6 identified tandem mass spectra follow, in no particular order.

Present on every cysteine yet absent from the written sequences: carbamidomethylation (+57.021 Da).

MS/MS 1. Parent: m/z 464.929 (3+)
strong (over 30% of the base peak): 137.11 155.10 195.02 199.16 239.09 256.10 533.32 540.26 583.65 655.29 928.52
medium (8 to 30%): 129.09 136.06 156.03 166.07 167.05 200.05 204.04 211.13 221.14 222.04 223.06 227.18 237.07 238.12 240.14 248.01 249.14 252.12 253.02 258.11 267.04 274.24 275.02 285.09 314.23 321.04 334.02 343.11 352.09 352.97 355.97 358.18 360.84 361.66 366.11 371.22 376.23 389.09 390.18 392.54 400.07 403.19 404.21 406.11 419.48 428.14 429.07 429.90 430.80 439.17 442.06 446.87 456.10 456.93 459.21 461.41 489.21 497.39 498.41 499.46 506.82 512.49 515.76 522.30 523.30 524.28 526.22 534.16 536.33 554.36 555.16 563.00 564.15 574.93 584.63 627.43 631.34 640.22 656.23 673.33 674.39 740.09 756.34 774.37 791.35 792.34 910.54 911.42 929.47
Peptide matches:
1. LLTHHK[Label:13C(6)15N(2)]DHFTK[Label:13C(6)15N(2)]: confident, 99%
From protein: T-complex protein 1 subunit beta (CCT2, P78371)
Residues: 171-181
Fragment ions:
- y1-H2O, 137.11
- a2, 199.16
- y2-NH3, 239.09
- y7, 928.52
- y4, 540.26
- y2, 256.10
- y9++, 583.65
- y1, 155.10
- y8++, 533.32
- y5, 655.29
- y7 isotope, 929.47
- y6, 791.35
- b2, 227.18
- y3, 403.19
- y2-H2O, 238.12
- y4-H2O, 522.30
- y5 isotope, 656.23

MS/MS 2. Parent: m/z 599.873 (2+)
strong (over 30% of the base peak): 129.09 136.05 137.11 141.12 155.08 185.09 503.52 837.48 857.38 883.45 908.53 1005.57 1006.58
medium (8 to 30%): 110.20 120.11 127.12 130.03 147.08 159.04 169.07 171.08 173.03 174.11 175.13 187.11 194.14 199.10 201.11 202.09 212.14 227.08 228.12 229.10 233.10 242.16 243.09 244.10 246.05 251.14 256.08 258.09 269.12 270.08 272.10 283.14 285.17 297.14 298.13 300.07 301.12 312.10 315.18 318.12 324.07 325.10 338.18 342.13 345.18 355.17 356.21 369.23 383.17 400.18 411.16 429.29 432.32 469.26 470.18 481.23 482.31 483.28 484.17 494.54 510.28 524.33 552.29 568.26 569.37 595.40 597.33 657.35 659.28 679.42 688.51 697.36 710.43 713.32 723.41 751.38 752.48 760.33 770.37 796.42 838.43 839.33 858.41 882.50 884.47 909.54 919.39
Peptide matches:
1. GK[Label:13C(6)15N(2)]PANQLLALR[Label:13C(6)15N(4)]: confident, 99%
From protein: Phospholipase A-2-activating protein (PLAA, Q9Y263)
Residues: 651-661
Fragment ions:
- y9, 1005.57
- y9++, 503.52
- y7, 837.48
- y9 isotope, 1006.58
- y1, 185.09
- b9-H2O, 883.45
- y8, 908.53
- y4, 482.31
- y8 isotope, 909.54
- y7 isotope, 838.43
- y5, 595.40
- b2, 194.14
- b4-NH3, 345.18
- y6, 723.41
- y3, 369.23
- y4 isotope, 483.28

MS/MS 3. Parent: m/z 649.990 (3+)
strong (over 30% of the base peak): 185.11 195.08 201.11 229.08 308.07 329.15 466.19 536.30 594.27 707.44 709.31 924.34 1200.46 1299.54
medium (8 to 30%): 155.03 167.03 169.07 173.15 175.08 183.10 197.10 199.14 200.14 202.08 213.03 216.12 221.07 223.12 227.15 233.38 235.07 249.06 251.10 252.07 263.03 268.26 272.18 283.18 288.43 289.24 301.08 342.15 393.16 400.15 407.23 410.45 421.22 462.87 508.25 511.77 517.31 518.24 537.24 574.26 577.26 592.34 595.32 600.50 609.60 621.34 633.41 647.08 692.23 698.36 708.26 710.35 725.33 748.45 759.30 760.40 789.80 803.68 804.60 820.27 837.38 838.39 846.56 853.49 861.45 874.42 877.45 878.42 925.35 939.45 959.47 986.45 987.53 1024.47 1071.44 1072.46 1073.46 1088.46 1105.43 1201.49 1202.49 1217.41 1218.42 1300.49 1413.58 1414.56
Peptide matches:
1. DLIGHIVEFSQDQHGSR[Label:13C(6)15N(4)]: confident, 99%
From protein: Pumilio homolog 2 (PUM2, Q8TB72)
Residues: 726-742
Fragment ions:
- a2, 201.11
- b5 or y9++, 536.30
- y3, 329.15
- y1, 185.11
- y4, 466.19
- y5, 594.27
- y6, 709.31
- b2, 229.08
- y8, 924.34
- y11, 1299.54
- y10, 1200.46
- b7, 748.45
- b8, 877.45
- y9, 1071.44
- y7, 837.38
- y10 isotope, 1201.49
- y11 isotope, 1300.49
- y9 isotope, 1072.46
- a5, 508.25
- y6-NH3, 692.23
- b8 isotope, 878.42
- y8 isotope, 925.35
- y6 isotope, 710.35
- y5-NH3, 577.26
- y8++, 462.87
- a6, 621.34
- y7 isotope, 838.39
- y5 isotope, 595.32
- b3, 342.15
- y2, 272.18
- b9, 1024.47

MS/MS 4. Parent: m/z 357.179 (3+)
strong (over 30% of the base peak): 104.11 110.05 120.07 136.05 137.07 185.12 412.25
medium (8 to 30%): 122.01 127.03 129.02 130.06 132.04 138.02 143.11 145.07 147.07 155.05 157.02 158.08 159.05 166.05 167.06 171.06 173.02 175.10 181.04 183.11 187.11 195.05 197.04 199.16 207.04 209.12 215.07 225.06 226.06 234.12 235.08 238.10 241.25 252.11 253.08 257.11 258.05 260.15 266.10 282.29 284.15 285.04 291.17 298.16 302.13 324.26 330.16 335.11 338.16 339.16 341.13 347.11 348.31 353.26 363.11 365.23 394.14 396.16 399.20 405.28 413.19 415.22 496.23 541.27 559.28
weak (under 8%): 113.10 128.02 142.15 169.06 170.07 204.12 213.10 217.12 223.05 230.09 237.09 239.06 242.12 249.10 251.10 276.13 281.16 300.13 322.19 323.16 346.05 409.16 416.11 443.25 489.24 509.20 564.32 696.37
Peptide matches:
1. MQNHFGAVR[Label:13C(6)15N(4)]: fairly confident, 95%
From protein: Nucleoporin p54 (NUP54, Q7Z3B4)
Residues: 440-448
Fragment ions:
- immonium H, 110.05
- immonium F, 120.07
- y1, 185.12
- immonium M, 104.11
- y4, 412.25
- y5, 559.28
- y4 isotope, 413.19
- y2, 284.15
- b2, 260.15
- y6, 696.37
- a3, 346.05
- b8++, 443.25

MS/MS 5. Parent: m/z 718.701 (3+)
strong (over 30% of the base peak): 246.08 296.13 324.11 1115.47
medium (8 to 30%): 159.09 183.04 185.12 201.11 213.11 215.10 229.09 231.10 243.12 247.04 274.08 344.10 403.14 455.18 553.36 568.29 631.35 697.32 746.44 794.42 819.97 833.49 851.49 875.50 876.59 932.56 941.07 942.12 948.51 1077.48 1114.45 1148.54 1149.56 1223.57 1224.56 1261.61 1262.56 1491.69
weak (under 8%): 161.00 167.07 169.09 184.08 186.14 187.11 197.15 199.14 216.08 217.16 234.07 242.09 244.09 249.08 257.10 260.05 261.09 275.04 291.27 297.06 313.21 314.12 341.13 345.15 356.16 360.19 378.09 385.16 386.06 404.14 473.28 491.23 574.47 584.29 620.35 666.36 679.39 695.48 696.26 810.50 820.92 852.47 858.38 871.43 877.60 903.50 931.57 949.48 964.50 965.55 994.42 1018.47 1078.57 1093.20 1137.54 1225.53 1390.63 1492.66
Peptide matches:
1. CLELFTELAEDK[Label:13C(6)15N(2)]ENYK[Label:13C(6)15N(2)]K[Label:13C(6)15N(2)]: confident, 99%
From protein: Heat shock protein HSP 90-alpha (HSP90AA1, P07900)
Residues: 420-436
Fragment ions:
- a2, 246.08
- y9, 1148.54
- b2, 274.08
- b3, 403.14
- y15++, 941.07
- y13++, 819.97
- y8 or b9, 1077.48
- y10, 1261.61
- y14++, 876.59
- y9 isotope, 1149.56
- y12++, 746.44
- y7, 948.51
- y6, 833.49
- y5, 697.32
- y4, 568.29
- y10 isotope, 1262.56
- b15++, 932.56
- y12, 1491.69
- y10++, 631.35
- y11, 1390.63
- y5-H2O, 679.39
- y2, 291.27
- y12 isotope, 1492.66
- b3-H2O, 385.16
- b3 isotope, 404.14
- y7 isotope, 949.48

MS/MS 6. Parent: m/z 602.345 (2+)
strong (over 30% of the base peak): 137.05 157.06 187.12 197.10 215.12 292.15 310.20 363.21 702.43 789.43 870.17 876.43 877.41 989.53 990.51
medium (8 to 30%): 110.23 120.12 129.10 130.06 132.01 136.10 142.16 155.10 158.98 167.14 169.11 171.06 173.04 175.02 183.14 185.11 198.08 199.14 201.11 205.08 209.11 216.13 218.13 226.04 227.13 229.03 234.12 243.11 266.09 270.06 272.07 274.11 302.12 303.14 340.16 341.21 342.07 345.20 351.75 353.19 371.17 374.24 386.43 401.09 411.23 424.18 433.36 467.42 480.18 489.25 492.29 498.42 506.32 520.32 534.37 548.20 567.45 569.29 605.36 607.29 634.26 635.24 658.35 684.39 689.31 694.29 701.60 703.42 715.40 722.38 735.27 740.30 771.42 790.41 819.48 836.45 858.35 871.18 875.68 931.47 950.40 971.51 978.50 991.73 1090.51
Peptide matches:
1. LTISSPLEAHK[Label:13C(6)15N(2)]: confident, 99%
From protein: Splicing factor 3B subunit 3 (SF3B3, Q15393)
Residues: 152-162
Fragment ions:
- y8, 876.43
- a2, 187.12
- b2, 215.12
- y8 isotope, 877.41
- y6, 702.43
- y2, 292.15
- y9, 989.53
- y1-H2O, 137.05
- y7, 789.43
- b2-H2O, 197.10
- y9 isotope, 990.51
- y3, 363.21
- b3-H2O, 310.20
- y6 isotope, 703.42
- y1, 155.10
- y2-H2O, 274.11
- y10, 1090.51
- y7 isotope, 790.41
- y5, 605.36
- y4, 492.29
- y7-H2O, 771.42
- y6-H2O or a7, 684.39
- y9-H2O, 971.51
- y3-H2O, 345.20

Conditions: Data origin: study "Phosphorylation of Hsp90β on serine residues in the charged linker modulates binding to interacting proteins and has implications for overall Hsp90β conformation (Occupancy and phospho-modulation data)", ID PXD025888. In terms of species, the sample is from Homo sapiens. Run on Orbitrap Fusion. Fragment masses are of low resolution, good to about 0.5 m/z.